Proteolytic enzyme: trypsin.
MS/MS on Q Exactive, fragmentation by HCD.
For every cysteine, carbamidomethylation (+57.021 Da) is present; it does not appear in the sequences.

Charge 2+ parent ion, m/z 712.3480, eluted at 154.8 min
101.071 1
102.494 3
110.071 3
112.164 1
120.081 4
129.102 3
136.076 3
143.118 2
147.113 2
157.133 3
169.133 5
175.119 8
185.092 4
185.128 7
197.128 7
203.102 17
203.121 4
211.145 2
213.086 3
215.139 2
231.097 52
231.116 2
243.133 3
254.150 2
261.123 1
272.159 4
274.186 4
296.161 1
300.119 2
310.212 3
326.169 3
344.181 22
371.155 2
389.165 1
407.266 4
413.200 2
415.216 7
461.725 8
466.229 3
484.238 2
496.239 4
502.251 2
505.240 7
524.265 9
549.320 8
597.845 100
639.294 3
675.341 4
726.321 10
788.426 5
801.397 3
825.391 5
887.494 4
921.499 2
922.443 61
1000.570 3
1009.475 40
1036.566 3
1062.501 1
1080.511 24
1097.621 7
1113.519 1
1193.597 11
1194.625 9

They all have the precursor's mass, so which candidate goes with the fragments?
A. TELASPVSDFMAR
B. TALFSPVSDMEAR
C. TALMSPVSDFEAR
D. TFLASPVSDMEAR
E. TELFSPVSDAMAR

A. Counting the matched b and y ions gives 16 for A, 2 for B, 1 for C, 3 for D and 6 for E.

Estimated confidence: secure, 99%
Peak identities: y1 +R at 175.119 | y4 +FMA at 524.265 | y5 +D at 639.294 | y6 +S at 726.321 | y7 +V at 825.391 | y7^2 at 413.200 | y8 +P at 922.443 | y8^2 at 461.725 | y9 +S at 1009.475 | y9^2 at 505.240 | y10 +A at 1080.511 | y11 +L at 1193.597 | b2 +TE at 231.097 | b3 +L at 344.181 | b4 +A at 415.216 | b5 +S at 502.251 | y9-H2O^2 at 496.239 | y10-H2O at 1062.501 | b2-H2O at 213.086 | b3-H2O at 326.169 | b5-H2O at 484.238 | a2 at 203.102 | internal-LA-CO at 157.133 | internal-PV-CO at 169.133 | internal-SP at 185.092 | internal-LA at 185.128 | internal-PV at 197.128 | internal-EL-CO at 215.139 | internal-EL at 243.133 | internal-LAS-H2O at 254.150 | internal-LAS at 272.159 | Imm-F at 120.081